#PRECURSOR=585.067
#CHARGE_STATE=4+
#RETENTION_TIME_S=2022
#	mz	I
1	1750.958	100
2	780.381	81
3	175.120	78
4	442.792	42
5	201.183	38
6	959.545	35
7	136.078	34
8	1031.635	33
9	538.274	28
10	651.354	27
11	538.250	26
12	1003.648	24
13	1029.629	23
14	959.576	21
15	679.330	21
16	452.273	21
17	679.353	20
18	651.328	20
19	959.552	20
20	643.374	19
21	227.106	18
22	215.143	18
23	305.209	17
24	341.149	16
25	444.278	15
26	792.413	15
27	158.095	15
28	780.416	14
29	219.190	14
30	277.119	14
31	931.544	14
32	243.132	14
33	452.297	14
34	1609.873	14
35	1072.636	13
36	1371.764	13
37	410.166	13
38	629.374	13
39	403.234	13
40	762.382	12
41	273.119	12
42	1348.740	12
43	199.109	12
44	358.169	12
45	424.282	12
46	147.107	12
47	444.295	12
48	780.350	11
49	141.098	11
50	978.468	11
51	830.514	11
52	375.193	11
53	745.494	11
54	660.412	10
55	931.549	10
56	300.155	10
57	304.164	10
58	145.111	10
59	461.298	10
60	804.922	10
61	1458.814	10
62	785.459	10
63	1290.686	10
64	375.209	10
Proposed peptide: [+304.2054]-FK[+304.2054]FPENSVELYAER, probability 99%
Mods: an iTRAQ 8-plex tag on the N-terminus and an iTRAQ 8-plex tag on K2
Molecular formula: C94[13C]14H165N25[15N]2O30
Calculated mass: 2336.2626 Da
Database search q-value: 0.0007
Precursor neutral mass: 2336.239 Da
Residues the ladder does not order: P4-E5
Ion assignments:
y1	175.12
y2	304.16
y3	375.19
y4	538.25
y5	651.35
y6	780.38
b1	452.27
b2++	442.79
b3	1031.64
b5++	629.37
b6	1371.76
b7	1458.81
y1-NH3	158.10
y3-NH3	358.17
y6-H2O	762.38
a1	424.28
a3	1003.65
imm. Y	136.08
cleaved tag	305.21

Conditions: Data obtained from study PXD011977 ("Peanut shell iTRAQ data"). The sample derives from Arachis hypogaea. Conditions of this sample: run type: fraction series; material: shell; extract: high-pH reversed-phase peptide fraction; itraq channels: mixed treatment conditions. Digest: trypsin. Measurements were performed with TripleTOF 5600 as the instrument.